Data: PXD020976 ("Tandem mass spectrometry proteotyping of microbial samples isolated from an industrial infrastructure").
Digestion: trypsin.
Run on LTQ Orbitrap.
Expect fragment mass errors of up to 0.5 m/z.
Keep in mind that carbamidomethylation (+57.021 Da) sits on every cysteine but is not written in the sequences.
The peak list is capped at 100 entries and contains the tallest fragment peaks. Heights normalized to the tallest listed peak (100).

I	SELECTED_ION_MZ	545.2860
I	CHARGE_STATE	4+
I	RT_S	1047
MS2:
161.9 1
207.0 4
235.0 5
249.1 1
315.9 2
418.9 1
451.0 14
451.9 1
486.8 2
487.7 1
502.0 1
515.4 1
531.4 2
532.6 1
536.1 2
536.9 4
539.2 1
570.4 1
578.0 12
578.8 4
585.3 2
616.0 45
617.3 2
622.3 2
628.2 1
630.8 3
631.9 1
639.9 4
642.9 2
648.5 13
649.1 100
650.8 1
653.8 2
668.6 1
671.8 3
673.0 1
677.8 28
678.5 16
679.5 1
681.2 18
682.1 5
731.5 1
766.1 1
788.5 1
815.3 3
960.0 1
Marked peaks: 451.0 -> y8(2+), 578.0 -> y15(3+), 649.1 -> y17(3+) +VL, 677.8 -> y18(3+) +S, 235.0 -> b2 +FS, 639.9 -> b11(2+), 678.5 -> b18(3+), 630.8 -> b11-18(2+), 207.0 -> a2, 616.0 -> y16(3+) or y11(2+)
ID: FSVLDRDNMAEIKQEAAIK
Conf.: confident
Also possible: none
Chemical formula: C94H156N26O31S
Calculated monoisotopic mass: 2177.1151 Da
Matched intensity: 72%
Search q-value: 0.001
From protein: CsgG/HfaB family protein (C0Q88_08705, A0A2A4A9R8)
Location: 91-109
Measured neutral mass: 2177.115 Da
Order not fixed by the main ion series: V3-L4, D5-E11, I12-I18